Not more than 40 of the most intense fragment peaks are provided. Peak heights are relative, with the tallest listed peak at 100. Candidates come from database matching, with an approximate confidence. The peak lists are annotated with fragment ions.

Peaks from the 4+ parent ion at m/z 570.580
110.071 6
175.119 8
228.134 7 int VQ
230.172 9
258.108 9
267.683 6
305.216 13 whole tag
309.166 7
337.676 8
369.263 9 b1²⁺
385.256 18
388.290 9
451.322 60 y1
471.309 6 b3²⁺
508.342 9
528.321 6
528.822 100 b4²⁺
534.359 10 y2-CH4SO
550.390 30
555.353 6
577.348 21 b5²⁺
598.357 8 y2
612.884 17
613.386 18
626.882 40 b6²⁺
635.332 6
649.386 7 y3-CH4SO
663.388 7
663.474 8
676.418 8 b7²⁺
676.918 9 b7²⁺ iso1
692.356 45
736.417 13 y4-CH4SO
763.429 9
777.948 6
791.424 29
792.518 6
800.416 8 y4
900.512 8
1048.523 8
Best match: [+304.2071]-K[+304.2071]FGDPVVQSDM[+15.9949]K[+304.2071] [0.99]
Mods: a TMTpro tag on the N-terminus, a TMTpro tag on K1, oxidation on M11 and a TMTpro tag on K12 | Formula: C83[13C]21H170N18[15N]6O29S | Calculated monoisotopic mass: 2278.2813 Da | Explained intensity: 52% | Bonds covered: 9 of 11 | Protein match: Heat shock 70 kDa protein 1A (HSPA1A, P0DMV8) | Position in protein: 77-88
Probably mixed in: [+304.2071]-DQSGVQELVK[+304.2071]/3 at m/z 571.00, with y2 550.39, b3 635.33, y3 663.47, b4 692.36, b5 791.42, y4 792.52, b7 1048.52

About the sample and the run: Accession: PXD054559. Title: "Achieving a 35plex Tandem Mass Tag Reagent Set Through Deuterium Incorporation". The biological source of the sample is Homo sapiens. Experimental condition: material: cells. The digesting enzyme was trypsin. Note that fragmentation was by HCD.